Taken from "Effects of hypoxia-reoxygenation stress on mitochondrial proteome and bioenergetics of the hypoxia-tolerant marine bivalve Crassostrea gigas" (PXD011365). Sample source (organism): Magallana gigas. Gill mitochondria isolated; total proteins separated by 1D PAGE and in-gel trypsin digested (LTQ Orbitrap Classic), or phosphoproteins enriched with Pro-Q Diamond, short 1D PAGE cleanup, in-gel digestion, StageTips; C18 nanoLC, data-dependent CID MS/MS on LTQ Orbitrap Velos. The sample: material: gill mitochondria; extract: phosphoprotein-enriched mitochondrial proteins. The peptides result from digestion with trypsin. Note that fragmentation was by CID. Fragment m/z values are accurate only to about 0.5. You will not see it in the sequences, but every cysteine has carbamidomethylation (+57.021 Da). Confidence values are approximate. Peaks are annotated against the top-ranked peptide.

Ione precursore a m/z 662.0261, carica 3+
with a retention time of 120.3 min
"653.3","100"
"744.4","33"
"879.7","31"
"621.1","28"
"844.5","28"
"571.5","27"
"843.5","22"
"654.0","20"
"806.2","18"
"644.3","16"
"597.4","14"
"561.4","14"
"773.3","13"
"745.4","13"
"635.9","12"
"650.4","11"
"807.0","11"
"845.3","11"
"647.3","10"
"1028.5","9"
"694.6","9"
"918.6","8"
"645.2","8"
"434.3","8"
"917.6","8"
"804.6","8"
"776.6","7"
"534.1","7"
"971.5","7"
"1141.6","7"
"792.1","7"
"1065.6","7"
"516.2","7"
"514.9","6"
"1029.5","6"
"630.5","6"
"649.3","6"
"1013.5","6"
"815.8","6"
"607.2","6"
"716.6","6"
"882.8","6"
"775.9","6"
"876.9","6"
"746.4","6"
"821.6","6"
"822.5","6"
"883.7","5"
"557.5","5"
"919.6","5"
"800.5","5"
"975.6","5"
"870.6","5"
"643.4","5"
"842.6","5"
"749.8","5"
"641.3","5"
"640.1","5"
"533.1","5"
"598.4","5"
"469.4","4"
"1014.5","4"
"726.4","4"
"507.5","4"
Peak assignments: 434.3 is y4 | 597.4 is y5 | 744.4 is y6 | 843.5 is y7 | 1013.5 is y9 | 507.5 is y9^2 | 879.7 is y16^2 | 644.3 is b6 | 971.5 is b9 | 1028.5 is b10 | 514.9 is b10^2 | 1141.6 is b11 | 571.5 is b11^2 | 621.1 is b12^2 | 694.6 is b13^2 | 804.6 is b15^2 | 844.5 is a8 | 598.4 is y5 M+1 | 645.2 is b6 M+1 | 745.4 is y6 M+1 | 1014.5 is y9 M+1 | 1029.5 is b10 M+1
Likeliest peptide: IISSDKDLVGIVFYGTEK
P(correct): 99%
Other possibilities: none close
PTMs: none; Elemental formula: C91H146N20O29; Mass error: +0.0 ppm; Bond coverage: 9 of 17; Residues the ladder does not order: S3-K6, D7-V9, T16-K18